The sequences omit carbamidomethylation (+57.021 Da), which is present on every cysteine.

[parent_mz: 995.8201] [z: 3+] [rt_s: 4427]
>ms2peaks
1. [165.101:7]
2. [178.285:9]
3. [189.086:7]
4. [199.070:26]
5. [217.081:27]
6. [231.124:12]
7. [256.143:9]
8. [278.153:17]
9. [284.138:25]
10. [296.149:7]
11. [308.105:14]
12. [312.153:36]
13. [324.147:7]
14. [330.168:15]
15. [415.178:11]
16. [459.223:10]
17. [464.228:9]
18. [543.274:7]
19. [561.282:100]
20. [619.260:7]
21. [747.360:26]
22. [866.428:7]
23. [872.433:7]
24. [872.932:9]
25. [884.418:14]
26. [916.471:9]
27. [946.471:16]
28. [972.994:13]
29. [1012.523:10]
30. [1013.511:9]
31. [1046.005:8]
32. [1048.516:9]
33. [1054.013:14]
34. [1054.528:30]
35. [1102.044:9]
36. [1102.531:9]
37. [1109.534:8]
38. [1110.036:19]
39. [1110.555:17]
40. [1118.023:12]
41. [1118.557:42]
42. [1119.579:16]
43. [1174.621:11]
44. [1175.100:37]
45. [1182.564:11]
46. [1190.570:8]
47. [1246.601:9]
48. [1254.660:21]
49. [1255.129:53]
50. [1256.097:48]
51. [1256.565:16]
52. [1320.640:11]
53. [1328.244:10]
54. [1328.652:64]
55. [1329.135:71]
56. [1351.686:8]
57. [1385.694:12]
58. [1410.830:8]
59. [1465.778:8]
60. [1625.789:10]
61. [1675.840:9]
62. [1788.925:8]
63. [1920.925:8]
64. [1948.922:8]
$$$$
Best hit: ESIFCIQYNVRAFMN[Deamidated]VKHWPWMK
Certainty: 70%
Close rivals: ESIFCIQYN[Deamidated]VRAFMNVKHWPWMK - 20%; none of these - 10%
The fragments leave the site open.
Neutral mass: 2984.438 Da
Peak assignments under the best match: 561.282 y4, 1328.652 y20(2+), 1255.129 y19(2+), 1118.557 y17(2+), 1175.100 y18(2+), 312.153 b3-H2O, 1054.528 y16(2+), 217.081 b2, 747.360 y5, 199.070 b2-H2O, 1110.036 y17-NH3(2+), 278.153 y2, 330.168 b3, 884.418 y6, 972.994 y15(2+), 415.178 PWM internal, 1012.523 y7, 459.223 b4-H2O, 464.228 y3, 1246.601 y19-NH3(2+), 1046.005 y16-NH3(2+), 189.086 a2, 866.428 y13(2+), 324.147 HW internal, 543.274 y4-H2O, 619.260 b5-H2O

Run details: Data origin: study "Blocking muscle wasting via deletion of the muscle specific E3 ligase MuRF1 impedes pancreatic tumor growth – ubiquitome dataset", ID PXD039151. The sample analysed here came from Mus musculus. Sample details: material: tibialis anterior muscle (pooled); extract: diGly (K-ε-GG) ubiquitin remnant peptide enrichment. The digesting enzyme was trypsin. Instrument and fragmentation method: Orbitrap Fusion Lumos, HCD.